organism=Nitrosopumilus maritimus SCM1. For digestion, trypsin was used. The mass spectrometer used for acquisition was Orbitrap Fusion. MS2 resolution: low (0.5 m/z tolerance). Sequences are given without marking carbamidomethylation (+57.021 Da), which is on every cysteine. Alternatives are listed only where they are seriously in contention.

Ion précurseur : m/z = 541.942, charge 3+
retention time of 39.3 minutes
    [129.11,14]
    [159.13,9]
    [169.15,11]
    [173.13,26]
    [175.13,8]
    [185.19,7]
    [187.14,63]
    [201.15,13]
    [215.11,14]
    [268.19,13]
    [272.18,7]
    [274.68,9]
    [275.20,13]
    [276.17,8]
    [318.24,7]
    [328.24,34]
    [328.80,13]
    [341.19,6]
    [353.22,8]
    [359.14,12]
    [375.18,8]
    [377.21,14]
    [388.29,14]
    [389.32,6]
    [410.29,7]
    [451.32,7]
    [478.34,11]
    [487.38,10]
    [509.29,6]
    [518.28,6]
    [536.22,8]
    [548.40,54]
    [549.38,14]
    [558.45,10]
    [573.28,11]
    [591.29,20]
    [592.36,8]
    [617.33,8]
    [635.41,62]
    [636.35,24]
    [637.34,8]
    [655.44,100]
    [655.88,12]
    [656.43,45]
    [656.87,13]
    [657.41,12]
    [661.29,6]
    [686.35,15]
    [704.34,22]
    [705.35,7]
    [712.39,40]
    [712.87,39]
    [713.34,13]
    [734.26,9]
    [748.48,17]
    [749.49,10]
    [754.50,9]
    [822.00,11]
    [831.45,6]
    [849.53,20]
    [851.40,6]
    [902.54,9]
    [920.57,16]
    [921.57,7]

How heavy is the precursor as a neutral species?
1622.804 Da, obtained as 3 × (m/z − 1.00728).

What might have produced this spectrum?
{"DVCDTIATISPYIR": "99%"}

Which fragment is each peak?
a2 at 187.14 | y5 at 635.41 | y4 at 548.40 | y5 iso1 at 636.35 | b6 at 704.34 | b5 at 591.29 | y7 at 849.53 | y6 at 748.48 | y8 at 920.57 | b6-H2O at 686.35 | b7(2+) at 388.29 | b2 at 215.11 | y4 iso1 at 549.38 | b5-H2O at 573.28 | y6 iso1 at 749.49 | y8-H2O at 902.54 | y4(2+) at 274.68 | b3 at 375.18 | b5 iso1 at 592.36 | p-H2O(3+) at 536.22 | y1 at 175.13 | y5(2+) at 318.24 | y3 at 451.32 | y8 iso1 at 921.57 | y7-H2O at 831.45

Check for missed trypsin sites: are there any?
Missed sites: 0.